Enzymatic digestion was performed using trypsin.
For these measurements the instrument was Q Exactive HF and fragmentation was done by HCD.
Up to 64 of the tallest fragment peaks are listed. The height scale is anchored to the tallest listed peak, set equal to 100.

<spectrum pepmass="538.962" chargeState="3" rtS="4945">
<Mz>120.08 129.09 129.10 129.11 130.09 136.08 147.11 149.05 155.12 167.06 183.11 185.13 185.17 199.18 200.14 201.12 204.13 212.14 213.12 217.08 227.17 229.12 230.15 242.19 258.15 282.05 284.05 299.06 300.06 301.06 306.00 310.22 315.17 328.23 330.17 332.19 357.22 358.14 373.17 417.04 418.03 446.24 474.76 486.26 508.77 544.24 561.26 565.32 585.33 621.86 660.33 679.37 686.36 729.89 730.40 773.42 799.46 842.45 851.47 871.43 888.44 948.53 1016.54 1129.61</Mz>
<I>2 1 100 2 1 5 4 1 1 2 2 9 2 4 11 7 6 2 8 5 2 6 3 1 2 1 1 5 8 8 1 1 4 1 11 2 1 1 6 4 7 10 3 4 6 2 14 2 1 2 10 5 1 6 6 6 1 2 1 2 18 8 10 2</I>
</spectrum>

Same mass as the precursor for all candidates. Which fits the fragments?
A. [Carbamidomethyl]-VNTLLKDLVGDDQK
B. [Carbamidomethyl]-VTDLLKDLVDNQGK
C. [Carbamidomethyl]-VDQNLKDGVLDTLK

It is B, [Carbamidomethyl]-VTDLLKDLVDNQGK.

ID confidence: probable
Explained peaks:
  129.10 a1
  130.09 y1-NH3
  147.11 y1
  199.18 internal-LL-CO
  201.12 internal-DL-CO
  204.13 y2
  217.08 internal-TD
  227.17 internal-LL
  229.12 internal-DL
  230.15 a2
  242.19 internal-LK
  258.15 b2
  315.17 y3-NH3
  330.17 internal-TDL
  332.19 y3
  357.22 internal-LKD
  358.14 internal-DNQ
  373.17 b3
  446.24 y4
  486.26 b4
  508.77 y9 2+
  544.24 y5-NH3
  561.26 y5
  565.32 y10 2+
  585.33 b10 2+
  621.86 y11 2+
  660.33 y6
  679.37 y12 2+
  729.89 y13 2+
  730.40 y13 2+ iso1
  773.42 y7
  842.45 b7
  871.43 y8-NH3
  888.44 y8
  1016.54 y9
  1129.61 y10